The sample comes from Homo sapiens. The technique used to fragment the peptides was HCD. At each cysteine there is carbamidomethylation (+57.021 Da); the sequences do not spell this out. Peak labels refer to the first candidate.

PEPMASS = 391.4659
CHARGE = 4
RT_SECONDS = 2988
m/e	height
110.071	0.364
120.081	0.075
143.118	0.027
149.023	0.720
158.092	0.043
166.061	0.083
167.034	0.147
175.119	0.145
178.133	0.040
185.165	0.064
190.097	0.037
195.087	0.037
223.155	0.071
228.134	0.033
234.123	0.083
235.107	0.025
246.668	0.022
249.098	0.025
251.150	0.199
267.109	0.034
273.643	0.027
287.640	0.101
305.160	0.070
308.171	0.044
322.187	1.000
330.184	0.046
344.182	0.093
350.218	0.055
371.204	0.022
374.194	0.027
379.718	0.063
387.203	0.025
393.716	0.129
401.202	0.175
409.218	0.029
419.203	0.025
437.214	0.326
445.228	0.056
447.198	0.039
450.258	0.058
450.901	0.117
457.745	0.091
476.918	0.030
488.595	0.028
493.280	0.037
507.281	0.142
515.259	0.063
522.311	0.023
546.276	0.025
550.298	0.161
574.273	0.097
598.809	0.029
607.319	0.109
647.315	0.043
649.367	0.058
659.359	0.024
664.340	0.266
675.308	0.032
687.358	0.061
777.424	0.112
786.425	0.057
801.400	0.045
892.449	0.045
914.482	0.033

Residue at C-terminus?
Arginine, R.

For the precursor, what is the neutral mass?
It comes to 1561.834 Da, via (m/z − 1.00728) × 4.

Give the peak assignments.
110.07 = immonium H; 120.08 = immonium F; 158.09 = y1-NH3+; 175.12 = y1+; 185.17 = a2+; 195.09 = HG internal; 223.16 = LH-CO internal; 228.13 = LN internal; 249.10 = EH-H2O internal; 251.15 = LH internal; 267.11 = EH internal; 305.16 = y2-NH3+; 308.17 = LHG internal; 322.19 = y2+; 350.22 = b3+; 393.72 = b7++; 419.20 = y3-H2O+; 437.21 = y3+; 450.26 = b8++; 450.90 = y11+++; 457.75 = y7++; 488.60 = y12+++; 493.28 = LEHL internal; 507.28 = b9++; 550.30 = y4+; 598.81 = y10-NH3++; 607.32 = y10++; 647.32 = y5-NH3+; 649.37 = b6+; 664.34 = y5+; 777.42 = y6+; 786.43 = b7+; 914.48 = y7+

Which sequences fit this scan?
{"VLHGLEHLNLDFR": "secure"}